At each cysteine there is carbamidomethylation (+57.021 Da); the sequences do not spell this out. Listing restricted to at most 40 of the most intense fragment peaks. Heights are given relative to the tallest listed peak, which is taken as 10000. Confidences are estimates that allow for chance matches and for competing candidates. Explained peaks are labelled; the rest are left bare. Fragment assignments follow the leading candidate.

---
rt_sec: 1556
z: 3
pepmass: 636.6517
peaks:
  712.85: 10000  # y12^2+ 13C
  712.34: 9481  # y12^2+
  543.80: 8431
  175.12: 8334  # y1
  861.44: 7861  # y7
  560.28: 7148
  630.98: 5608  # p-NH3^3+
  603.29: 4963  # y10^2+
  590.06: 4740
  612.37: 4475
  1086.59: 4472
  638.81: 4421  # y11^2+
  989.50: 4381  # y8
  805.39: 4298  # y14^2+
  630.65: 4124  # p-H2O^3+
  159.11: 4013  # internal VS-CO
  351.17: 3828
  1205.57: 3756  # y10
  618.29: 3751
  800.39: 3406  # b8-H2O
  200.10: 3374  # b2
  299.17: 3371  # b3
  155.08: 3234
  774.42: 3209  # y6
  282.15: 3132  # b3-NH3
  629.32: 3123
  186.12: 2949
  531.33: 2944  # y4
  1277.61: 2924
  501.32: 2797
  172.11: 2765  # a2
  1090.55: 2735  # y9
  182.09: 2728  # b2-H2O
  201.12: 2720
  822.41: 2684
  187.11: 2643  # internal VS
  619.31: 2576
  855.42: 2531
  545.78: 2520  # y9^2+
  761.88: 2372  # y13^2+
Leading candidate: QAVSVFADTQSNEIKDR (0.99)
PTMs: none; Formula: C80H130N24O30; Theoretical neutral mass: 1906.9385 Da; Intensity explained: 63%; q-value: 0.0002; Measured neutral mass: 1906.933 Da; Order not fixed by the main ion series: Q1-A2, N12-E13, I14-D16

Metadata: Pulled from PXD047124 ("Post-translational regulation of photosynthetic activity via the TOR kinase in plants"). Sample organism: Nicotiana benthamiana. Conditions of this sample: material: leaf; treatment: biotin labelling; time: 30 min; extract: streptavidin enrichment of biotinylated proteins. Digest: trypsin. The instrument was Q Exactive, and the fragmentation method was HCD.